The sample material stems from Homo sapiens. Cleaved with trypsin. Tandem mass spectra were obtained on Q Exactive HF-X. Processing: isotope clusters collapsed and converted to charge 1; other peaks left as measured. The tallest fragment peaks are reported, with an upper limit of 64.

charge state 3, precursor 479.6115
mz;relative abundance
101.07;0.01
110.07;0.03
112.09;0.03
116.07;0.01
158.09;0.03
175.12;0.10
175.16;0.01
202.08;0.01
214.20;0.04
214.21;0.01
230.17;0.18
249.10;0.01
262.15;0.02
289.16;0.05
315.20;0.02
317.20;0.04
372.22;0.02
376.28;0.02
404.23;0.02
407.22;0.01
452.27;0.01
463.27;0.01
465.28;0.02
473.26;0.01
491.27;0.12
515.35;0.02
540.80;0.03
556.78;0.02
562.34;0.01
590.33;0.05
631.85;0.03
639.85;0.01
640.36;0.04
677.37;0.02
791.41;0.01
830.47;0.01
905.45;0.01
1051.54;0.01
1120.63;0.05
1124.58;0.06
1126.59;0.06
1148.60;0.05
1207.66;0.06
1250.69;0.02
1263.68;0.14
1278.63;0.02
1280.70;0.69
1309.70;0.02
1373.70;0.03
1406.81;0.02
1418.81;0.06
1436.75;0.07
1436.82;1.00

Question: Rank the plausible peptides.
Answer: (tmt)-SSSVSNNK(tmt)R
P(correct): 99%

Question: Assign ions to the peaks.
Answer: precursor at 1436.82, intact tag at 230.17, b3 at 491.27, y1 at 175.12, b4 at 590.33, y8 at 1120.63, b1 at 317.20, y1-NH3 at 158.09, R-NH3 immonium at 112.09, y2-NH3 at 515.35, b2 at 404.23, b5 at 677.37, y3-NH3^2 at 315.20, y4-NH3^2 at 372.22, b3-H2O at 473.26, y5-NH3 at 830.47, b6 at 791.41, a3 at 463.27, a4 at 562.34, b7 at 905.45

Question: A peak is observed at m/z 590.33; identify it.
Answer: Peak m/z 590.33 -> b4: the first 4 residues (SSSV), charge 1+.

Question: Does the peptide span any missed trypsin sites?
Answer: The enzyme failed to cut after K8, giving a count of 1.

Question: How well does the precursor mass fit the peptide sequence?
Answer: Calculated m/z: 479.6122; error: -1.5 ppm.

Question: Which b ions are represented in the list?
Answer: b1, b2, b3, b4, b5, b6 and b7.